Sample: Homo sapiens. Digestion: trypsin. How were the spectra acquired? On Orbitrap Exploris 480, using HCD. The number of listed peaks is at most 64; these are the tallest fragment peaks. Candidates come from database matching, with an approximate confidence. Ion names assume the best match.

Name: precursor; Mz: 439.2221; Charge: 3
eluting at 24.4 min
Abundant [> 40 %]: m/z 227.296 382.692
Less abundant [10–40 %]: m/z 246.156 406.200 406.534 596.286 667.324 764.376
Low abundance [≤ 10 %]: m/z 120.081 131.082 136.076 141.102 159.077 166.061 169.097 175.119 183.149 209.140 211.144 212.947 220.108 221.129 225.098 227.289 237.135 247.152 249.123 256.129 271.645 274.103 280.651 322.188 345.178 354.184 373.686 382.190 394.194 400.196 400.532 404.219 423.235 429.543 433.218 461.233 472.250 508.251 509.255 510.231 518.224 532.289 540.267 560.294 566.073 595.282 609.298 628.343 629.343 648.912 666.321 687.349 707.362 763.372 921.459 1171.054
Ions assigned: y1 +R 175.12; y2 +F 322.19; y3 +T 423.24; y4 +H 560.29; y4(2+) 280.65; y5 +F 707.36; y5(2+) 354.18; y7 +DV 921.46; y7(2+) 461.23; y9(2+) +SA 540.27; y10(3+) +H 406.20; b2 +VH 237.14; b5 +SAD 510.23; b6 +V 609.30; y4-H2O(2+) 271.65; y5-H2O(2+) 345.18; a2 209.14; precursor-H2O(3+) 433.22; imm F 120.08; y10(3+) iso1 406.53
ID: VHSADVFHTFR, 99%
Modified residues: none; Precursor mass error: -1.9 ppm; Source protein: Prostacyclin synthase (PTGIS, Q16647); Residues: 198-208; Protein's organism: Homo sapiens; Measured neutral mass: 1314.644 Da; Order not fixed by the main ion series: S3-A4